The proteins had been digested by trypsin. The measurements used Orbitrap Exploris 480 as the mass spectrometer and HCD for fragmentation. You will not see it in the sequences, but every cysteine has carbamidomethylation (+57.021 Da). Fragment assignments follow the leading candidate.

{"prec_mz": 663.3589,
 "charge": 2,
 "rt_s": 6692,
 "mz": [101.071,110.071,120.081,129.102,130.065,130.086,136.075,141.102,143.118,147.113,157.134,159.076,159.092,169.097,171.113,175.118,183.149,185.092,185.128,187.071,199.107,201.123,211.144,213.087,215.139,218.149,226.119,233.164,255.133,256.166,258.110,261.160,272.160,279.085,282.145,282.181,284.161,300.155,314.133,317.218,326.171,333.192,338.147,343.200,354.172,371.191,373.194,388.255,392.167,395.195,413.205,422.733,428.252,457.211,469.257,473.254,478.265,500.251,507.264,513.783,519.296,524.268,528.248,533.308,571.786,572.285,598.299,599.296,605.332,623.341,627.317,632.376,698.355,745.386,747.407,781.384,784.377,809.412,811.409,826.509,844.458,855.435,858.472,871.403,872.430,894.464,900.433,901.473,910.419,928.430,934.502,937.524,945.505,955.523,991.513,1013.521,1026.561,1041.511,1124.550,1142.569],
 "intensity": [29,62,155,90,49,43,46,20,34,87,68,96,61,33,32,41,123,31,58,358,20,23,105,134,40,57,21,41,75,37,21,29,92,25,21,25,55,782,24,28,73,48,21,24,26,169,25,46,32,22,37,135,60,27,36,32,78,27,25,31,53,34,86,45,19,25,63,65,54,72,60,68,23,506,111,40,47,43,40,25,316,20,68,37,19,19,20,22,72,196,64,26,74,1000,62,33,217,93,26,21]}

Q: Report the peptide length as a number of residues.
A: The peptide is 12 residues long.

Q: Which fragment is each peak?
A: 129.102 is y1-H2O, 130.086 is y1-NH3, 141.102 is int. AP-CO, 147.113 is y1, 157.134 is int. AL-CO, 159.076 is a2, 159.092 is immonium W, 169.097 is int. AP, 183.149 is int. PL-CO, 185.092 is int. PD-CO, 185.128 is int. AL, 187.071 is b2, 201.123 is int. TV, 211.144 is int. PL, 213.087 is int. PD, 256.166 is int. ALA, 272.160 is a3, 282.145 is b3-H2O, 282.181 is int. LAP, 300.155 is b3, 314.133 is int. PDT, 326.171 is int. LPD, 333.192 is y2, 343.200 is a4, 371.191 is b4, 373.194 is y6^2, 413.205 is int. PDTV, 469.257 is y8-H2O^2, 478.265 is y8^2, 513.783 is y9^2, 524.268 is int. PLPDT, 533.308 is y4, 623.341 is int. PLPDTV, 745.386 is y6, 858.472 is y7, 955.523 is y8, 1026.561 is y9

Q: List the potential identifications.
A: DALAPLPDTVWK (99%)
Likely interfering peptide: LFAHEWSGITPDIMAVAK (3+, m/z 662.68): 218.149 is y2, 261.160 is b2, 317.218 is y3, 388.255 is y4, 519.296 is y5, 598.299 is b5, 632.376 is y6, 747.407 is y7, 784.377 is b6, 844.458 is y8, 871.403 is b7, 928.430 is b8, 945.505 is y9, 1041.511 is b9, 1142.569 is b10